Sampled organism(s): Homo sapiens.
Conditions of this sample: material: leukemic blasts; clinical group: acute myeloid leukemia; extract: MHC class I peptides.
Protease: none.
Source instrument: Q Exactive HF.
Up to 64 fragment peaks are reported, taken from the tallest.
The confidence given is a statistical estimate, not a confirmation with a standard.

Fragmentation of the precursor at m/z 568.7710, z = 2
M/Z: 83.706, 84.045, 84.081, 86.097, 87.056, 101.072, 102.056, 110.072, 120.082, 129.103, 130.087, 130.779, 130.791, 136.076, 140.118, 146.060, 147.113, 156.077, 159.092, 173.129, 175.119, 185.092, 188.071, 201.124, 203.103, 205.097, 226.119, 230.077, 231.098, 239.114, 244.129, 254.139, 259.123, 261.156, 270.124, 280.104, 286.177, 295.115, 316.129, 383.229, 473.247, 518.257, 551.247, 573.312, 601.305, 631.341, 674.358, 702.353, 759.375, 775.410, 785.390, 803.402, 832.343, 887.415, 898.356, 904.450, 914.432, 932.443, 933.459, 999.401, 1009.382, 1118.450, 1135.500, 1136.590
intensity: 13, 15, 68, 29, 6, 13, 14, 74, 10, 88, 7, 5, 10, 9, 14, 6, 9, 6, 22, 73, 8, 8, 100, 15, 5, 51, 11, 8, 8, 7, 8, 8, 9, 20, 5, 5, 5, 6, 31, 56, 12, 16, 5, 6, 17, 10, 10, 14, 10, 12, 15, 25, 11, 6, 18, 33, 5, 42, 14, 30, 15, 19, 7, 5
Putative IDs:
#1 RSTQQTTEW (0.99)
PTMs: none
Elemental formula: C47H73N15O18
Calculated monoisotopic mass: 1135.5258 Da
Species: Homo sapiens
Fragment assignments: 84.045: imm. E-H2O; 101.072: imm. Q; 102.056: imm. E; 159.092: imm. W; 205.097: y1; 316.129: y2-H2O; 473.247: b4; 573.312: a5; 601.305: b5; 674.358: a6; 702.353: b6; 775.410: a7; 785.390: b7-H2O; 803.402: b7; 904.450: a8; 914.432: b8-H2O; 932.443: b8